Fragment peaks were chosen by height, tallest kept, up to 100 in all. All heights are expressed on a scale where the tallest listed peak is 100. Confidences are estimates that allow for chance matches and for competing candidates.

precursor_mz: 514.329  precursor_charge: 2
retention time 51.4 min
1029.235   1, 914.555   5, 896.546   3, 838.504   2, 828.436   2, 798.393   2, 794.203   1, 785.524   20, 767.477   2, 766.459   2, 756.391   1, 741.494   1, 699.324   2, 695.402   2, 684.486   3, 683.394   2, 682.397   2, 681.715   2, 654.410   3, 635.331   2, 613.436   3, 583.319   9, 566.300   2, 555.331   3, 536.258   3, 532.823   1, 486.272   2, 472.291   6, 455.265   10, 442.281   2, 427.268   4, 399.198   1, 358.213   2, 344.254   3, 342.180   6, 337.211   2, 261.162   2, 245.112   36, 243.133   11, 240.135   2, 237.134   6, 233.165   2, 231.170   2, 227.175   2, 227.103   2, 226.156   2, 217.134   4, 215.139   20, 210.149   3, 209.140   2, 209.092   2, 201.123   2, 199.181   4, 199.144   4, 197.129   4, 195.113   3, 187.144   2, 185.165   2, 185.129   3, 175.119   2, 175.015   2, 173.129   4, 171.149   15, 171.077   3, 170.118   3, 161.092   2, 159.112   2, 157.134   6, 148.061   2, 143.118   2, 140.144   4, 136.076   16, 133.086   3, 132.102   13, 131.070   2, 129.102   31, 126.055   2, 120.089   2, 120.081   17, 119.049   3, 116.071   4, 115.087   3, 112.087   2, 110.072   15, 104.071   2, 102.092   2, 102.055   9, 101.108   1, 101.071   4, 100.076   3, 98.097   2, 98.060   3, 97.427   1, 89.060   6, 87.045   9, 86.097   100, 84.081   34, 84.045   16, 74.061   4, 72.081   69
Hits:
1. LETALRLVL | 99%
Mods: none | Chemical formula: C47H86N12O13 | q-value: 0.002 | Source protein: Nesprin-2 (SYNE2, Q8WXH0) | Observed mass: 1026.643 Da
Identified fragments: 132.102 is y_1 | 231.170 is y_2 | 344.254 is y_3 | 613.436 is y_5 | 785.524 is y_7 | 243.133 is b_2 | 896.546 is b_8 | 215.139 is a_2 | 72.081 is imm V | 74.061 is imm T | 84.045 is imm E-H2O | 86.097 is imm L/I | 102.055 is imm E | 112.087 is imm R-NH3

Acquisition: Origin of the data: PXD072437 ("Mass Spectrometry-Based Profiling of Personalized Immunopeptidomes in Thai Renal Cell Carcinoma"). The sample material stems from Homo sapiens. Immunopeptidomes of renal cell carcinoma tumours from 13 patients were profiled to find tumour-specific HLA class I ligands and neoantigens. Patient exome sequencing gave personalised protein databases. Peptides were identified by database search and de novo sequencing, and each tumour's peptides were fractionated and run as a fraction series. The sample: material: kidney tumour tissue; clinical group: renal cell carcinoma; extract: HLA class I immunopeptides (W6/32 immunoprecipitation); fraction: 8. Prep note: protease digestion skipped. Recorded on Q Exactive HF.